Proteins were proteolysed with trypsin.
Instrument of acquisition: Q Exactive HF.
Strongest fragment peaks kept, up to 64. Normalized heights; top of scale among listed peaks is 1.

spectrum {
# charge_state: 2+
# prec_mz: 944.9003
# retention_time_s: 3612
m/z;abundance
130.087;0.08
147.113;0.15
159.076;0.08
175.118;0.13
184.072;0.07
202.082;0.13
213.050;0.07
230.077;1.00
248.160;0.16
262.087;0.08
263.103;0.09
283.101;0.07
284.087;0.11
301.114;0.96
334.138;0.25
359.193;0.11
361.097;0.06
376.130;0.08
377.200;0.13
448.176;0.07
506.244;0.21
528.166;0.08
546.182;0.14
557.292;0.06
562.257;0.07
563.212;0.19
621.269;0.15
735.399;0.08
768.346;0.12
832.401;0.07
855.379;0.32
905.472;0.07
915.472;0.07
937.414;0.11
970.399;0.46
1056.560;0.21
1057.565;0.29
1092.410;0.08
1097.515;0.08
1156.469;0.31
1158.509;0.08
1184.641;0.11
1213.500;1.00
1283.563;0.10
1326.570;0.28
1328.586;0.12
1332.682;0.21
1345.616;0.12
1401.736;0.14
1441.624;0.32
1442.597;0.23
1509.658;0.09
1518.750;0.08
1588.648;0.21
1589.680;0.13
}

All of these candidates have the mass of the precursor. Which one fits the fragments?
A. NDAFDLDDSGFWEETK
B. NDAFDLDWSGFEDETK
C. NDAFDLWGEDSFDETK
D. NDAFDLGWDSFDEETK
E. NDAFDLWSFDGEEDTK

The answer is D, NDAFDLGWDSFDEETK. How many b and y ions match? 11 for A, 12 for B, 11 for C, 16 for D and 10 for E.

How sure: 99%
Fragment assignments:
130.087  y1-NH3
147.113  y1
202.082  a2
213.050  b2-NH3
230.077  b2
248.160  y2
263.103  FD internal
283.101  b3-H2O
284.087  b3-NH3
301.114  b3
334.138  DAF internal
359.193  y3-H2O
377.200  y3
448.176  b4
506.244  y4
546.182  b5-NH3
563.212  b5
621.269  y5
768.346  y6
855.379  y7
970.399  y8
1156.469  y9
1213.500  y10
1326.570  y11
1441.624  y12